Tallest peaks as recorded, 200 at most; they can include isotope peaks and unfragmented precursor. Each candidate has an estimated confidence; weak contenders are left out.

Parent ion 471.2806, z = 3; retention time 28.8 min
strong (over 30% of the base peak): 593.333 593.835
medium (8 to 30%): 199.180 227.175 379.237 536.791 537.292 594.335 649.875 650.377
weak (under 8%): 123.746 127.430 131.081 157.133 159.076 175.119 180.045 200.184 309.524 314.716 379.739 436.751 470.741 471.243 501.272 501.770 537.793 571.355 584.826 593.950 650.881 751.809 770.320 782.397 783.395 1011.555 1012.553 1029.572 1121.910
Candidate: IIIAEDEAIIRR (near certain)
Modified residues: none | Elemental formula: C62H110N18O19 | Calculated monoisotopic mass: 1410.8195 Da | Bonds covered: 8 of 11 | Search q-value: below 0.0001 | Protein: Putative transcriptional regulatory protein pdtaR (pdtaR, A0A0D8FS13) | Position in protein: 5-16 | Protein's organism: Ferrimicrobium acidiphilum | Stretches of unproven order: A8-R11
Fragment assignments: 175.119 is y1 | 314.716 is y5^2 | 379.237 is y6^2 | 436.751 is y7^2 | 501.272 is y8^2 | 536.791 is y9^2 | 593.333 is y10^2 | 649.875 is y11^2 | 227.175 is b2 | 199.180 is a2 | 200.184 is a2 isotope | 379.739 is y6^2 isotope | 501.770 is y8^2 isotope | 537.292 is y9^2 isotope | 537.793 is y9^2 2nd isotope | 593.835 is y10^2 isotope | 594.335 is y10^2 2nd isotope | 650.377 is y11^2 isotope | 650.881 is y11^2 2nd isotope

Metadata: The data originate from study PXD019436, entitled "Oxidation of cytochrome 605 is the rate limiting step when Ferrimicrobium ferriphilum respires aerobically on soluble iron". Derived from Ferrimicrobium acidiphilum DSM 19497. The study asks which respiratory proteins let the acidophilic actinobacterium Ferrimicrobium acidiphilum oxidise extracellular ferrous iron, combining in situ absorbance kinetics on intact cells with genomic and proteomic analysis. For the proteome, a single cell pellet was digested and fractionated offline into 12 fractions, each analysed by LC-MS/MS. Sample details: strain: DSM 19497; material: cells. enzyme=trypsin. The spectra come from Orbitrap Fusion, and fragmentation was by HCD.